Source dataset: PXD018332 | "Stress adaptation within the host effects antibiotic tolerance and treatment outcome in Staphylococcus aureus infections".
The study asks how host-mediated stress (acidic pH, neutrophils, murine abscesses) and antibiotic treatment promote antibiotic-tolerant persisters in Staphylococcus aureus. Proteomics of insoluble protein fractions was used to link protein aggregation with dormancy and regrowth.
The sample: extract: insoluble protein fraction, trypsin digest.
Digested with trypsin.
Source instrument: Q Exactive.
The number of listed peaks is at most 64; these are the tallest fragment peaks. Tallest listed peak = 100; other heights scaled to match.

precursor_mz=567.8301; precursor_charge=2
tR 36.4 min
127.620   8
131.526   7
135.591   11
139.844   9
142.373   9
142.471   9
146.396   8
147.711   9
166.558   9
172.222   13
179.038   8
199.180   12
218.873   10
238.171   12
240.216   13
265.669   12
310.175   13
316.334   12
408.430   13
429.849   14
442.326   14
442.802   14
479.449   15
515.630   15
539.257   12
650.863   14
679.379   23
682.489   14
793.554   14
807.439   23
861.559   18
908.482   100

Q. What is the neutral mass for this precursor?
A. Multiplying (m/z − 1.00728) by 2 gives a neutral mass of 1133.646 Da.

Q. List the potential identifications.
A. LITQIQQYK
Chance of being right: 0.99
Lower-ranked matches: none found

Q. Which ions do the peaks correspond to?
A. 310.175 (y2) | 679.379 (y5) | 807.439 (y6) | 908.482 (y7) | 199.180 (a2)

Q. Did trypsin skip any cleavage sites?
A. Zero missed sites.

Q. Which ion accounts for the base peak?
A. At m/z 908.482 the ion is y7, which denotes the last 7 residues (TQIQQYK), charge 1+.

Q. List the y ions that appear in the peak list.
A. y2, y5, y6 and y7.

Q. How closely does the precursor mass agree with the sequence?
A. Calculation gives m/z 567.8295, hence an error of +1.0 ppm.